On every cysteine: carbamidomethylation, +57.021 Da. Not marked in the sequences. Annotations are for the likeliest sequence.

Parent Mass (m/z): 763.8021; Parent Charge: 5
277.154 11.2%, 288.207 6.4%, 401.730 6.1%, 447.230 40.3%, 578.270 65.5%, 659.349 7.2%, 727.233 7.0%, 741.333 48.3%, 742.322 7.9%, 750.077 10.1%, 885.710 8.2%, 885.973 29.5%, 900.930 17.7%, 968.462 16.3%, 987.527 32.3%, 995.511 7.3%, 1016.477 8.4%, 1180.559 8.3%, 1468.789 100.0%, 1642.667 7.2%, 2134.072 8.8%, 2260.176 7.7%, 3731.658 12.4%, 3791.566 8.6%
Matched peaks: b2 at 277.154; y4 at 447.230; y5 at 578.270; y6 at 741.333; y8 at 968.462
Best match: LYSGTIKDGDEIYLIDAKRPGKVQSVNIYMGNTR (60%)
Precursor neutral mass: 3813.974 Da

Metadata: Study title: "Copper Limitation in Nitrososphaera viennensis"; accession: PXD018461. The sample was taken from Nitrososphaera viennensis EN76. Experimental condition: strain: EN76; material: cells; treatment: copper limitation (TETA chelator); time: 13 days; extract: TRIzol protein extract. Proteins were digested with trypsin. MS instrument: Q Exactive Plus. Fragment peaks have been charge-reduced to 1+ wherever their charge could be determined.